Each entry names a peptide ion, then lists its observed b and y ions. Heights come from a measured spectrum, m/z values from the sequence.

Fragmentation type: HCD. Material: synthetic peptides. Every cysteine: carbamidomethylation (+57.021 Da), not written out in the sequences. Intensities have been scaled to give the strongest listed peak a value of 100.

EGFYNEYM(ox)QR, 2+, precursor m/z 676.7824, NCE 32
175.119 27 y_1
187.071 47 b_2
303.178 30 y_2
334.140 34 b_3
428.685 1 y_6 2+
450.213 38 y_3
497.203 3 b_4
510.216 4 y_7 2+
611.246 2 b_5
613.276 79 y_4
742.319 64 y_5
856.362 100 y_6
1019.425 51 y_7
1166.494 4 y_8
1223.515 2 y_9

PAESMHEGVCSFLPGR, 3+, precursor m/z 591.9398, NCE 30
169.097 43 b_2
175.119 63 y_1
298.140 24 b_3
327.139 8 b_6 2+
329.193 100 y_3
420.171 49 b_8 2+
442.277 34 y_4
469.705 11 b_9 2+
589.346 40 y_5
629.803 43 y_11 2+
653.271 10 b_6
676.378 60 y_6
738.840 20 y_13 2+
803.361 42 y_14 2+
836.408 70 y_7
838.880 82 y_15 2+
938.404 22 b_9
992.498 53 y_9
1121.541 31 y_10

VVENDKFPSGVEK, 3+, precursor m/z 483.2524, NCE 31
147.113 14 y_1
199.144 22 b_2
276.155 11 y_2
308.669 11 y_6 2+
328.187 2 b_3
375.224 2 y_3
382.203 2 y_7 2+
432.245 7 y_4
442.230 2 b_4
446.250 4 y_8 2+
503.764 4 y_9 2+
519.277 12 y_5
560.785 17 y_10 2+
616.330 100 y_6
625.307 58 y_11 2+
674.841 52 y_12 2+
763.398 37 y_7
832.420 3 b_7
891.493 9 y_8
1006.520 5 y_9
1073.526 2 b_10
1120.563 4 y_10

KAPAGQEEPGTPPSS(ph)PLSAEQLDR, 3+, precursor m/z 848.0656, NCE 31
175.119 6 y_1
200.139 2 b_2
290.146 2 y_2
403.230 3 y_3
514.772 3 y_9 2+
531.289 4 y_4
533.762 2 b_11 2+
553.309 2 b_6
582.288 1 b_12 2+
660.331 8 y_5
682.352 3 b_7
731.368 12 y_6
738.840 100 y_13 2+
789.364 1 y_14 2+
811.394 21 b_8
818.400 23 y_7
866.401 3 y_16 2+
908.447 1 b_9
931.484 4 y_8
965.469 6 b_10
1028.537 30 y_9
1066.516 46 b_11
1195.535 1 y_10
1379.620 6 y_12
1476.673 2 y_13

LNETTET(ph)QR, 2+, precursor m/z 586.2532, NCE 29
175.119 19 y_1
228.134 100 b_2
303.178 35 y_2
357.177 27 b_3
458.225 6 b_4
484.192 10 y_3
529.711 12 y_8 2+
613.234 18 y_4
714.282 69 y_5
815.329 75 y_6
944.372 46 y_7
1058.415 27 y_8

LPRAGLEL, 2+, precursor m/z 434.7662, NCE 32
132.102 63 y_1
211.144 1 b_2
248.156 4 b_5 2+
261.145 2 y_2
367.245 5 b_3
369.219 4 b_7 2+
378.224 2 y_7 2+
438.282 1 b_4
495.304 48 b_5
608.388 79 b_6
658.388 11 y_6
737.430 100 b_7
755.441 76 y_7